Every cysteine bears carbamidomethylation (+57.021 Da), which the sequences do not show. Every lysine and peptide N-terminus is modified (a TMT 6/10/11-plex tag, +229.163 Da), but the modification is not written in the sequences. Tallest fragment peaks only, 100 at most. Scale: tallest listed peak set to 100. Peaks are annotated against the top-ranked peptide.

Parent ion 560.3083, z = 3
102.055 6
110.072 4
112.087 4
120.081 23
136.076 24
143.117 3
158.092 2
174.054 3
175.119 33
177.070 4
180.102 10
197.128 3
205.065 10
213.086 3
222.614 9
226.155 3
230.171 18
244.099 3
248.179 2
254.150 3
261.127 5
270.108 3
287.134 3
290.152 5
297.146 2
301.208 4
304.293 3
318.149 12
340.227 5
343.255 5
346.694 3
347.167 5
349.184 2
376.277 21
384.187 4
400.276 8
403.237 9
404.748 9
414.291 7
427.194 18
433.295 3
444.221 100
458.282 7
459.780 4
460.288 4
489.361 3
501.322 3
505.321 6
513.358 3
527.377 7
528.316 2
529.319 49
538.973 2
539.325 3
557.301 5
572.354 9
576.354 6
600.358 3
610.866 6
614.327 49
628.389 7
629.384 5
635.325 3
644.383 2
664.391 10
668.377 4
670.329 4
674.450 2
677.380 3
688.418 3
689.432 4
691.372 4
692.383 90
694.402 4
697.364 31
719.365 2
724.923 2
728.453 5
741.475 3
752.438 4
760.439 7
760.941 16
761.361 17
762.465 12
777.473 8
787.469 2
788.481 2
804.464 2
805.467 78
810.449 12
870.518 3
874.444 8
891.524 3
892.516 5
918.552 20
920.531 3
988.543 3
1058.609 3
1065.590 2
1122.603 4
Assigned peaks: 175.119 is y1, 347.167 is y3, 444.221 is y4, 222.614 is y4++, 557.301 is y5, 614.327 is y6, 761.361 is y7, 874.444 is y8, 301.208 is b1, 400.276 is b2, 529.319 is b3, 692.383 is b4, 805.467 is b5, 918.552 is b6, 1065.590 is b7, 1122.603 is b8, 158.092 is y1-NH3, 427.194 is y4-NH3, 697.364 is y7-CH4SO, 810.449 is y8-CH4SO, 1058.609 is b8-CH4SO, 501.322 is a3, 664.391 is a4, 777.473 is a5, 538.973 is prec-CH4SO+++, 177.070 is int M[Oxidation]G-CO, 205.065 is int M[Oxidation]G, 261.127 is int LM[Oxidation], 270.108 is int PGD, 318.149 is int LM[Oxidation]G, 102.055 is imm. E, 112.087 is imm. R-NH3, 136.076 is imm. Y, 230.171 is whole tag
Interpretation: AVEYLLM[Oxidation]GIPGDR
Confidence in the match: 99%
Error: +4.0 ppm; Backbone bonds with an ion: 11 of 12; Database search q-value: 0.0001; Protein match: UV excision repair protein RAD23 homolog B (Rad23b, Q4KMA2); Protein positions: 221-233; Residues the ladder does not order: G11-D12

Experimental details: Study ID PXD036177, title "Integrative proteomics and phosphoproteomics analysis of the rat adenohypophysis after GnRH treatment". The specimen is from Rattus norvegicus. Sample details: material: adenohypophysis; multiplexed conditions: negative control and GnRH (gonadorelin) treated. Proteins were proteolysed with trypsin. Instrument and fragmentation method: Q Exactive HF, HCD.